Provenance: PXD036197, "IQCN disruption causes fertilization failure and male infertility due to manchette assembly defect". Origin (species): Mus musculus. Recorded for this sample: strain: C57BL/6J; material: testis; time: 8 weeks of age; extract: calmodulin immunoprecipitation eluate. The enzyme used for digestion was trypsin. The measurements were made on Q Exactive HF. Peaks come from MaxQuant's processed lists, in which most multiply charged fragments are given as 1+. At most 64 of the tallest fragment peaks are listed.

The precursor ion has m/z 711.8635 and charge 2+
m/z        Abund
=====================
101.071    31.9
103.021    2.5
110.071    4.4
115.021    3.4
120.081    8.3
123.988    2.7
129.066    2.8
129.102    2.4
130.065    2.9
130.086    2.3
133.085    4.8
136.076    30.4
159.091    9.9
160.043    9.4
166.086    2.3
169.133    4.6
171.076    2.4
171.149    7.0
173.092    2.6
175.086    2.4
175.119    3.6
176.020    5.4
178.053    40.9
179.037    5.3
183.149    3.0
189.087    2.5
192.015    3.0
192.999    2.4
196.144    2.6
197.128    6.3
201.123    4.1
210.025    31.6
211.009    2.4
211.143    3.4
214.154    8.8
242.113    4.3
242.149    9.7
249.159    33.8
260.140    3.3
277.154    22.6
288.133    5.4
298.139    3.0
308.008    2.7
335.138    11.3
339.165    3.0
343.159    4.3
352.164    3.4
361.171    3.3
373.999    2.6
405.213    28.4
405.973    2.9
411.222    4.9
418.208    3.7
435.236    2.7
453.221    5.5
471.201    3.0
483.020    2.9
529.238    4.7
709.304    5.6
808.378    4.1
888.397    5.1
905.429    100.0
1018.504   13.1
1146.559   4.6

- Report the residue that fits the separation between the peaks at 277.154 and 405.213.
  That is a gap of 128.059, so it matches glutamine (Q) (residue mass 128.059).

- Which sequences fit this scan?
  YLQIPVNC(+57.02)PYR
Chance of being right: 99%

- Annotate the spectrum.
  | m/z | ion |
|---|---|
| 175.119 | y1 |
| 435.236 | y3 |
| 709.304 | y5 |
| 808.378 | y6 |
| 905.429 | y7 |
| 453.221 | y7++ |
| 1018.504 | y8 |
| 1146.559 | y9 |
| 277.154 | b2 |
| 405.213 | b3 |
| 418.208 | y3-NH3 |
| 888.397 | y7-NH3 |
| 249.159 | a2 |
| 169.133 | internal PV-CO |
| 183.149 | internal IP-CO |
| 197.128 | internal PV |
| 211.143 | internal IP |
| 214.154 | internal LQ-CO |
| 242.149 | internal LQ |
| 471.201 | internal PVNC(+57.02) |
| 101.071 | Imm-Q |
| 136.076 | Imm-Y |